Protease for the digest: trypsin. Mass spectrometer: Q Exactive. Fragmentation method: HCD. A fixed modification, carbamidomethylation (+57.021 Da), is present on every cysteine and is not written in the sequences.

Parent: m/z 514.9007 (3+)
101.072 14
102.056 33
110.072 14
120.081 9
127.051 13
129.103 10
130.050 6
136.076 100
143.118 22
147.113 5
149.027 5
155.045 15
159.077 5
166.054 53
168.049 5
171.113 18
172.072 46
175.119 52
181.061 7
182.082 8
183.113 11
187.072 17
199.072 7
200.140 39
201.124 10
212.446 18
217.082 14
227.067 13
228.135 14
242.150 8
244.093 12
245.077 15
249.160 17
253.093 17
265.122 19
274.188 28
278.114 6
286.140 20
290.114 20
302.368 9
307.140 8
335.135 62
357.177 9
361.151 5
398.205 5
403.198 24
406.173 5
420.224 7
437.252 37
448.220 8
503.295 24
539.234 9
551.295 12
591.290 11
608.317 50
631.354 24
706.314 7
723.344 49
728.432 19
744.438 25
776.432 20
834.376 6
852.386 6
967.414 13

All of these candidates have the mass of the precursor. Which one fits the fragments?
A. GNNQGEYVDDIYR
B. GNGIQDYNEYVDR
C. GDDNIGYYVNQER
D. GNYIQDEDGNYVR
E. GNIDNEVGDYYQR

The answer is D. Tally of matched b and y ions: 2 for A, 2 for B, 1 for C, 11 for D and 2 for E.

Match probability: 99%
Interpreted peaks: 136.076: imm(Y), 335.135: b3, 175.119: y1, 608.317: y5, 723.344: y6, 172.072: b2, 437.252: y3, 102.056: imm(E), 274.188: y2, 245.077: int. DE, 155.045: b2-NH3, 101.072: imm(Q), 217.082: int. DE-CO, 227.067: int. DE-H2O, 967.414: y8, 551.295: y4, 244.093: int. QD, 591.290: y5-NH3, 539.234: y9-H2O(2+), 357.177: int. IQD, 242.150: int. IQ, 307.140: a3, 448.220: b4, 420.224: y3-NH3, 706.314: y6-NH3, 278.114: int. NY, 834.376: y7-H2O, 852.386: y7